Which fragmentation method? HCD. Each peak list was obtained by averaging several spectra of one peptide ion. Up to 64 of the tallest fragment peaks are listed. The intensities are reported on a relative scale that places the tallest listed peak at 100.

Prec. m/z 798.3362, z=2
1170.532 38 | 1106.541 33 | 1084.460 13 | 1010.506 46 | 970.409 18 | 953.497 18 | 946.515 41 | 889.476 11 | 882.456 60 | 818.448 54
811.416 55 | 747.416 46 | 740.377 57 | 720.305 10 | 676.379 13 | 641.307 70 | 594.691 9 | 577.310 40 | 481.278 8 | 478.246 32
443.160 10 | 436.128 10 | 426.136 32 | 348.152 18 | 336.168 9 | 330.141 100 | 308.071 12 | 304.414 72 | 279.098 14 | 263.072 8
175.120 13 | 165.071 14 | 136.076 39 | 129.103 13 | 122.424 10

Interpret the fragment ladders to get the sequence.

A neutral mass of 1594.658 Da follows from the precursor at m/z 798.3362 with charge 2+.

From a start of water plus a proton (19.018), the y ions read from the C-terminal end:
y1 175.120: +156.102 = R
y? 478.246: +303.126 = a gap consistent with M(+15.99) + R
y? 641.307: +163.061 = Y
y? 740.377: +99.070 = V
y? 811.416: +71.039 = A
y? 882.456: +71.040 = A
y? 953.497: +71.041 = A
y? 1010.506: +57.009 = G
y? 1170.532: +160.026 = a gap consistent with C + G
Last y ion to MH+: 425.13 = an unread stretch

The b series goes from the N-terminus, and its starting value is a proton (1.007):
b2 279.098: +278.091 = a gap consistent with D + Y, or F + M, or M + M(+15.99)
b3 426.136: +147.038 = M(+15.99)

These singly charged ions give only part of the sequence: [gap 278.091]M[+15.9949][gap 160.026]GAAAVY[gap 303.126]R.

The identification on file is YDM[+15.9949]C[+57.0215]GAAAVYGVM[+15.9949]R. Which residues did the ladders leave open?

- YD: calculated 278.090, observed 278.091
- C[+57.0215]: calculated 160.031, observed 160.026
- GVM[+15.9949]: calculated 303.125, observed 303.126
Whole peptide: calculated 1594.658 Da, measured 1594.658.

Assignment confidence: 0.99
Ions assigned: 175.12 is y(1), 478.25 is y(4), 641.31 is y(5), 740.38 is y(6), 811.42 is y(7), 882.46 is y(8), 953.50 is y(9), 1010.51 is y(10), 1170.53 is y(11), 279.10 is b(2), 426.14 is b(3), 577.31 is y(5)-CH4SO, 676.38 is y(6)-CH4SO, 747.42 is y(7)-CH4SO, 818.45 is y(8)-CH4SO, 946.52 is y(10)-CH4SO, 1106.54 is y(11)-CH4SO, 263.07 is int DM[+15.9949], 308.07 is int M[+15.9949]C[+57.0215], 436.13 is int M[+15.9949]C[+57.0215]GA, 136.08 is Imm-Y